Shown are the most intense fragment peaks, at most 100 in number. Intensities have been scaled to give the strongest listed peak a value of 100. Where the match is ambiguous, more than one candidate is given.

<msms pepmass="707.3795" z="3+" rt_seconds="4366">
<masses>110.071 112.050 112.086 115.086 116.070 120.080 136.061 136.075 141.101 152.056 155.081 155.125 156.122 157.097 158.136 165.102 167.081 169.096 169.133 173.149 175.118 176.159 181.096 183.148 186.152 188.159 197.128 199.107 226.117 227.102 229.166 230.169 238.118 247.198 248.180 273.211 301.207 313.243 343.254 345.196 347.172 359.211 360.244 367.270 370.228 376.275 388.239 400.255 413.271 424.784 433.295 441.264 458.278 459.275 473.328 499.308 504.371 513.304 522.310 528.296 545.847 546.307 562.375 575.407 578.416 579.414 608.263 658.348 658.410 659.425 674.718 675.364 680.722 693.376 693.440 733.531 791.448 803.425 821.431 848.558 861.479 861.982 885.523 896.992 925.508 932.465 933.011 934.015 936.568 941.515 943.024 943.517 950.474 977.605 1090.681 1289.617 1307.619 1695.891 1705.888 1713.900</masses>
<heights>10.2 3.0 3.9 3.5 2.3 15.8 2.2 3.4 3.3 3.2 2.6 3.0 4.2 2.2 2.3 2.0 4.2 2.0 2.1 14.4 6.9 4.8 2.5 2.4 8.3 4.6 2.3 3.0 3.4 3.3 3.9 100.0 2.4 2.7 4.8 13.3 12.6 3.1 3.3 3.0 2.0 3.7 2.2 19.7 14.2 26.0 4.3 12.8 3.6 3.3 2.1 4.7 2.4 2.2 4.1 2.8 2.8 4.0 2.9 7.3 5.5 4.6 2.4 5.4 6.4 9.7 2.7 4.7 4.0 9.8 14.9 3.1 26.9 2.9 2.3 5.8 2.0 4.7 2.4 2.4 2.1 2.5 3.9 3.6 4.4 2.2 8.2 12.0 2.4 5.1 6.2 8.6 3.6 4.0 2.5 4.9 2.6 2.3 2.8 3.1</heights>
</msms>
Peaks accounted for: 230.169 whole tag; 376.275 y1; 367.270 y2++; 120.080 imm F; 674.718 parent-H3PO4+++; 370.228 b2-H2O; 273.211 a1; 301.207 b1; 528.296 b4-H3PO4; 733.531 y2; 545.847 y5++; 1289.617 b10-H3PO4; 441.264 b3-H2O; 803.425 b6-H3PO4; 388.239 b2; 977.605 y4; 424.784 y3++; 675.364 b5-H3PO4; 608.263 b4-H2O; 861.982 y11-H3PO4++ iso1; 1090.681 y5; 848.558 y3; 459.275 b3; 932.465 b7-H3PO4; 360.244 a2; 861.479 y11-H3PO4++
Putative peptide: [TMT6plex]-ASAS[Phospho]FQELEDK[TMT6plex]K[TMT6plex]
Probability correct: 80%
Alternative assignments: [TMT6plex]-AS[Phospho]ASFQELEDK[TMT6plex]K[TMT6plex] (confidence 20%)
Localization is not certain.
Measured neutral mass: 2119.117 Da

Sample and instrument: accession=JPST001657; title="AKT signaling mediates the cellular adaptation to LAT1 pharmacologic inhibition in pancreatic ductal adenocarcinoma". The sample originates from Homo sapiens. enzyme=trypsin. Mass spectrometer: Q Exactive.